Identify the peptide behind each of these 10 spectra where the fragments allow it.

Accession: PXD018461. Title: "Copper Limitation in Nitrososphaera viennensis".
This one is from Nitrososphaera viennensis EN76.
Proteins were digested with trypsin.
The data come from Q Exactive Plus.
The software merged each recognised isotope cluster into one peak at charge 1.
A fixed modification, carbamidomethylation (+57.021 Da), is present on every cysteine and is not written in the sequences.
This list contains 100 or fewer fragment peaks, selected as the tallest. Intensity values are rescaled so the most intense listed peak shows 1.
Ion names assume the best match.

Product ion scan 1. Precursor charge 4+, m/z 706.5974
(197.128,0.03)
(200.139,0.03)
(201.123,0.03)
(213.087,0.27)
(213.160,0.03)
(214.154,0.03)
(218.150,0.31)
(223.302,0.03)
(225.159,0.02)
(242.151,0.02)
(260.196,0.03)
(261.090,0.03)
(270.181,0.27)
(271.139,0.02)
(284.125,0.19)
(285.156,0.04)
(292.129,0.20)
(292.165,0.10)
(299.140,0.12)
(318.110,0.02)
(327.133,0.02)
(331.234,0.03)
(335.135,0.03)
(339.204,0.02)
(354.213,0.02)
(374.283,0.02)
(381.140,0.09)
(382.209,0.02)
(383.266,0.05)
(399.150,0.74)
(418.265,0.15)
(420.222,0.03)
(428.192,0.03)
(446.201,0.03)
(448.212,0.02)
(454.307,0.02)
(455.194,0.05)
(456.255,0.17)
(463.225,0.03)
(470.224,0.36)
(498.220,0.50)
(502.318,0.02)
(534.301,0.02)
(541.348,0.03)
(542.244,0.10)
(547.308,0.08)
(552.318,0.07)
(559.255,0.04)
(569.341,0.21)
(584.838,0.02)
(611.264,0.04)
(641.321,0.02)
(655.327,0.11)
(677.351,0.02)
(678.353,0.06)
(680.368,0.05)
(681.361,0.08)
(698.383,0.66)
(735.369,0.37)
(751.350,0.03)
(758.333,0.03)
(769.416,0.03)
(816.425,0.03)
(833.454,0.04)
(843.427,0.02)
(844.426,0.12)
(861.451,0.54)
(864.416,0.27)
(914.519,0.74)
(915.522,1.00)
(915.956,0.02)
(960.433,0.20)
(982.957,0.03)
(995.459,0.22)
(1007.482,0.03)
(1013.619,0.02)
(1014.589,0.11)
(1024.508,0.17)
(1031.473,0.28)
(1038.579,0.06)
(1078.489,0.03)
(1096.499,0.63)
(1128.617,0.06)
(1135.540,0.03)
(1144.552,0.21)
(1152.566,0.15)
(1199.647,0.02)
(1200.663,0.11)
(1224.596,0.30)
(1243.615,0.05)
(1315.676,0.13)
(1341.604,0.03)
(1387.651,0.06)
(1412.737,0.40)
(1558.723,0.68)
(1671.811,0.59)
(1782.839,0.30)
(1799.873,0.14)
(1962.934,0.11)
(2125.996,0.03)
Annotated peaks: 200.139 is y2-H2O | 201.123 is y2-NH3 | 214.154 is int(QL-CO) | 218.150 is y2 | 242.151 is int(QL) | 261.090 is int(ME) | 270.181 is int(VGI) | 271.139 is int(NGV) | 285.156 is int(LGN) | 292.129 is int(YQ) | 292.165 is int(YK) | 299.140 is int(YY-CO) | 318.110 is int(MEG) | 327.133 is int(YY) | 331.234 is y3 | 335.135 is int(GNY) | 382.209 is b4-NH3 | 418.265 is y4 | 455.194 is int(YYQ) | 456.255 is b5 | 463.225 is y12³⁺ | 541.348 is a6 | 547.308 is y5 | 552.318 is b6-NH3 | 569.341 is b6 | 678.353 is y6 | 680.368 is b7-H2O | 681.361 is b7-NH3 | 698.383 is b7 | 735.369 is y7 | 751.350 is y13²⁺ | 833.454 is a8 | 843.427 is b8-H2O | 844.426 is b8-NH3 | 861.451 is b8 | 864.416 is y8 | 995.459 is y9 | 1007.482 is b9-NH3 | 1024.508 is b9 | 1078.489 is y10-H2O | 1096.499 is y10 | 1135.540 is b10-NH3 | 1152.566 is b10 | 1224.596 is y11 | 1387.651 is y12 | 1558.723 is y14 | 1671.811 is y15 | 1782.839 is y16-NH3 | 1799.873 is y16 | 1962.934 is y17 | 2125.996 is y18
Interpretation: KNGVGIEYYQLGNYKTMEGMESIAK 0.99
Explained intensity: 55%

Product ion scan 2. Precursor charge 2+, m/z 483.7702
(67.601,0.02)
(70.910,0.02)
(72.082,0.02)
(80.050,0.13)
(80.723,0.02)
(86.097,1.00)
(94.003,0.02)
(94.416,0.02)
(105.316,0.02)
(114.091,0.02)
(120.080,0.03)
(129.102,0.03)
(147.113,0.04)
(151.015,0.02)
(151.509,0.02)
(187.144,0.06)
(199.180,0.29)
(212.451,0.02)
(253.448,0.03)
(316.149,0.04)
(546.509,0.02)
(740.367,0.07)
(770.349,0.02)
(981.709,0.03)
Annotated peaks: 86.097 is immonium L/I | 120.080 is immonium F | 129.102 is y1-H2O | 147.113 is y1 | 199.180 is a2 | 316.149 is int(DIS) | 740.367 is y6
Interpretation: IIDISFMK 0.85
Explained intensity: 73%

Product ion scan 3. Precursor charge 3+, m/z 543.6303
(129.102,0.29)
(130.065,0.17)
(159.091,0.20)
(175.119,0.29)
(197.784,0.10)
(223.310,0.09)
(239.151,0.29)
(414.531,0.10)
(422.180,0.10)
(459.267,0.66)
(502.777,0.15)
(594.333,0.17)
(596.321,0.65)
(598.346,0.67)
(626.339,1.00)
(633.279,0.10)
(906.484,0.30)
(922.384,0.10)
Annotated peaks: 159.091 is immonium W | 175.119 is y1 | 239.151 is b2-NH3 | 459.267 is y4 | 596.321 is y5 | 598.346 is a5 | 626.339 is b5 | 906.484 is y8
Interpretation: VRPSWPPNVHANVR 0.90
Explained intensity: 75%

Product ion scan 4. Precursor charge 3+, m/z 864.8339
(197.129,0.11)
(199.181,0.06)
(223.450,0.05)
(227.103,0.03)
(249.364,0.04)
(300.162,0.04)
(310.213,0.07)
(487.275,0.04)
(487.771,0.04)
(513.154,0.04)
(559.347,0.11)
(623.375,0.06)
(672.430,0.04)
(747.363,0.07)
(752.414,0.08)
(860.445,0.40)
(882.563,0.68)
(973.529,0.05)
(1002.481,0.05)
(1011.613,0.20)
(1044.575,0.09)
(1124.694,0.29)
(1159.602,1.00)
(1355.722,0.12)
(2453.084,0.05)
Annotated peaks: 197.129 is int(PV) | 227.103 is int(EP) | 310.213 is int(PVL) | 487.275 is b9²⁺ | 559.347 is y5 | 623.375 is int(PILGIE) | 672.430 is y6 | 747.363 is b7 | 860.445 is b8 | 882.563 is y8 | 973.529 is b9 | 1011.613 is y9 | 1044.575 is b10 | 1124.694 is y10 | 1159.602 is b11 | 1355.722 is b13
Interpretation: RAMLGSMLIADPVLLEPILGIEIK 0.90
Explained intensity: 88%

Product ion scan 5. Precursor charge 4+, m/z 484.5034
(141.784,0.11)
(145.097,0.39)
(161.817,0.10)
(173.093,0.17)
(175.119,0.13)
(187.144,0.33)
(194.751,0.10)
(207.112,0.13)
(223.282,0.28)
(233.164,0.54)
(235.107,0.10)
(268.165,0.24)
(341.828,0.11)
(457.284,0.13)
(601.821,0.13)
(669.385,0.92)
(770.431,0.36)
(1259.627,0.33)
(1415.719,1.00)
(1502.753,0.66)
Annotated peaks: 145.097 is a2 | 173.093 is b2 | 175.119 is y1 | 207.112 is int(FS-CO) | 235.107 is int(FS) | 268.165 is b3-H2O | 669.385 is y5 | 770.431 is y6 | 1259.627 is y11 | 1415.719 is y13 | 1502.753 is y14
Interpretation: ATIFSGVGCSGKTPHFIR 0.90
Explained intensity: 71%

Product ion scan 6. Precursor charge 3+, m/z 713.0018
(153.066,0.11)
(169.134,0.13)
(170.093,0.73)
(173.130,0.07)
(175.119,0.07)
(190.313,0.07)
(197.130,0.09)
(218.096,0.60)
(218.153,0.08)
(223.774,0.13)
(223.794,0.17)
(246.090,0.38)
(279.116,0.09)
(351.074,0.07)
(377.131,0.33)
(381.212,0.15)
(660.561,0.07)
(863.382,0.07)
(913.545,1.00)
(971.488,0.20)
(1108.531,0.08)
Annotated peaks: 218.096 is a2 | 218.153 is y2 | 246.090 is b2 | 377.131 is b3 | 971.488 is y8 | 1108.531 is y9
Interpretation: NMMFYSIAAHYAEYLNAK 0.90
Explained intensity: 35%

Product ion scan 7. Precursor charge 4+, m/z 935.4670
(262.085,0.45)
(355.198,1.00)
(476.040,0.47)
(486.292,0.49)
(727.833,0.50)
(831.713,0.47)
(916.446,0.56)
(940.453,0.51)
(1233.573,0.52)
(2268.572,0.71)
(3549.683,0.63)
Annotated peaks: 262.085 is b2 | 355.198 is y3-H2O | 486.292 is y4 | 1233.573 is y11
Interpretation: NM[Oxidation]VVSKVDDIKPENFDLIFTALESDDAMVIEPK 0.60

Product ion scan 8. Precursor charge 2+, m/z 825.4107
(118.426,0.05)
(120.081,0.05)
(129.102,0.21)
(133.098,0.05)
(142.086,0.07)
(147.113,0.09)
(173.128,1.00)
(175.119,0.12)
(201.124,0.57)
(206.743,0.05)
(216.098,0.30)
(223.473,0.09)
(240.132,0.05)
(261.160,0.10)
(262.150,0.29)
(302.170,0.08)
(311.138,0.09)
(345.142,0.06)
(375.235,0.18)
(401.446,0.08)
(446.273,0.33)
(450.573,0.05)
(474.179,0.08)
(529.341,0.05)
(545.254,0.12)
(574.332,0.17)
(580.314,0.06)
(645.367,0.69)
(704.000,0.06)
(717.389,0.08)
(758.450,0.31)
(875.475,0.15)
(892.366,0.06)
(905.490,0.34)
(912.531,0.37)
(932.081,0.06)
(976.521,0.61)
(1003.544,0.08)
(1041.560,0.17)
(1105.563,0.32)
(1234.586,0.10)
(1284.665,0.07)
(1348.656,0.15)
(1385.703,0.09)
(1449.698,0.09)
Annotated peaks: 173.128 is a2 | 175.119 is y1 | 201.124 is b2 | 216.098 is int(TN) | 262.150 is y2 | 302.170 is b3 | 345.142 is int(TNE) | 375.235 is y3 | 446.273 is y4 | 474.179 is int(TNEE) | 545.254 is b5 | 574.332 is y5 | 645.367 is y6 | 758.450 is y7 | 892.366 is b8 | 905.490 is y8 | 976.521 is y9 | 1041.560 is y10-CH4SO | 1105.563 is y10 | 1234.586 is y11 | 1348.656 is y12 | 1385.703 is y13-CH4SO | 1449.698 is y13
Interpretation: TVTNEEAM[Oxidation]IAQALSR 0.99
Explained intensity: 75%

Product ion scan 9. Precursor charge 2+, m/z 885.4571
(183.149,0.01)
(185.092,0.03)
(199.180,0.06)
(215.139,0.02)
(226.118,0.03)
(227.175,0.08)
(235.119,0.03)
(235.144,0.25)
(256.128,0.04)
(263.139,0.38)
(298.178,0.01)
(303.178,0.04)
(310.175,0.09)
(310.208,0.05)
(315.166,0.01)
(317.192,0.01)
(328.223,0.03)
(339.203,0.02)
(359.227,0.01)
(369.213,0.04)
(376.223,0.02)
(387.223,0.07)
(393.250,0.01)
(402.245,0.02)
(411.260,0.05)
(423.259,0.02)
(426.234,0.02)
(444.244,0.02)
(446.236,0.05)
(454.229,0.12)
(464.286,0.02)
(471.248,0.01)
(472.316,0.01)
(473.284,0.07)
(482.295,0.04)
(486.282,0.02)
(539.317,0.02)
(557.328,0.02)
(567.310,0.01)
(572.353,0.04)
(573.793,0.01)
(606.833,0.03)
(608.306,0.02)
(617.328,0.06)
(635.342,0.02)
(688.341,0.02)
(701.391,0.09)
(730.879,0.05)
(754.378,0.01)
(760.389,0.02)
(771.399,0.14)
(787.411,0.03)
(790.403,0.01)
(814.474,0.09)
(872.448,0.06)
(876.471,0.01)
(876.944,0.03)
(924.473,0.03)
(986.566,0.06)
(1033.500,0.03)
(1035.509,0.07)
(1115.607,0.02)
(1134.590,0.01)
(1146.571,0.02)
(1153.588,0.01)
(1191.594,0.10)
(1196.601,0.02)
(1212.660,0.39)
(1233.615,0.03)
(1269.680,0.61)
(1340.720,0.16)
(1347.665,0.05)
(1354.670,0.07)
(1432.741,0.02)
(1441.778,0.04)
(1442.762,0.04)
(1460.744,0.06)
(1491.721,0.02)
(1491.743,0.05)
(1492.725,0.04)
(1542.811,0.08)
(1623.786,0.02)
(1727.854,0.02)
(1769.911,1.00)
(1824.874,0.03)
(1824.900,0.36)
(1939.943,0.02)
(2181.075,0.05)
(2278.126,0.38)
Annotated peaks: 310.175 is y2 | 359.227 is a3 | 369.213 is b3-H2O | 387.223 is b3 | 423.259 is y3 | 486.282 is b4 | 573.793 is b10²⁺ | 608.306 is b11-H2O²⁺ | 617.328 is b5 | 730.879 is b13²⁺ | 876.944 is precursor-NH3²⁺ | 1033.500 is b9 | 1146.571 is b10 | 1153.588 is y10 | 1233.615 is b11 | 1347.665 is b12 | 1432.741 is a13 | 1460.744 is b13 | 1623.786 is b14 | 1769.911 is precursor
Interpretation: RVMVMPTSMLSNLYK 0.90
Explained intensity: 25%

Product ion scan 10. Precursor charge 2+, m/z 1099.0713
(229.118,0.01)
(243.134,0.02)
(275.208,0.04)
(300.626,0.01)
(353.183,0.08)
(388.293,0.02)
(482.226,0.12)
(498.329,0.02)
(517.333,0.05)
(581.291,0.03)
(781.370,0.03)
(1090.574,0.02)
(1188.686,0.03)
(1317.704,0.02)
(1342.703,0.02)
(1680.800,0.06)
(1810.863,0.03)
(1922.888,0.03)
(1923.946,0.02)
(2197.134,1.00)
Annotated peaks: 275.208 is y2 | 353.183 is b3 | 388.293 is y3 | 482.226 is b4 | 517.333 is y4 | 581.291 is b5 | 781.370 is b7 | 1317.704 is y11 | 1680.800 is b15 | 2197.134 is precursor
Interpretation: [Gln->pyro-Glu]-QQLEVEAVETDRALDELKK 0.90
Explained intensity: 87%